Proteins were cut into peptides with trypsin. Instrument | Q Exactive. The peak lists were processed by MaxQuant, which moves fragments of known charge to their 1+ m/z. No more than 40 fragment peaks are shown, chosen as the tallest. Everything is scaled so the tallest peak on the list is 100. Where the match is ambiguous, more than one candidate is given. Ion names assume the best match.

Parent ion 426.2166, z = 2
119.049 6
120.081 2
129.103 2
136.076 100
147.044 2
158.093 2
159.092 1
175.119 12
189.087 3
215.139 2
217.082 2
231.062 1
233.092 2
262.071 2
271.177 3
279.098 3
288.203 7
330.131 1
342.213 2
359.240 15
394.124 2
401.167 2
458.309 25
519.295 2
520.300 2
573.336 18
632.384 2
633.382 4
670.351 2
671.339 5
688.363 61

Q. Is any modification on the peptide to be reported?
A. Yes. What should be reported: deamidation on N2.

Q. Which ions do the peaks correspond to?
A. y1 +R (175.119); y2 +L (288.203); y3 +A (359.240); y4 +V (458.309); y5 +D (573.336); y6 +N(deam) (688.363); b2 +YN(deam) (279.098); b3 +D (394.124); y1-NH3 (158.093); y2-NH3 (271.177); y3-NH3 (342.213); y6-H2O (670.351); y6-NH3 (671.339); b2-NH3 (262.071); int. N(deam)D (231.062); int. N(deam)DV (330.131); int. N(deam)DVA (401.167); immonium Y (136.076)

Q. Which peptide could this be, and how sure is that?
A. YN(deam)DVALR
Match probability: 99%

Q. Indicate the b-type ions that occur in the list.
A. b2 and b3.

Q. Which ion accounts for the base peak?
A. m/z 136.076 = immonium Y; the immonium ion of tyrosine.

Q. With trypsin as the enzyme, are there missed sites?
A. No.

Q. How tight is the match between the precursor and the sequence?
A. Calculated m/z 426.2165 implies an error of +0.2 ppm.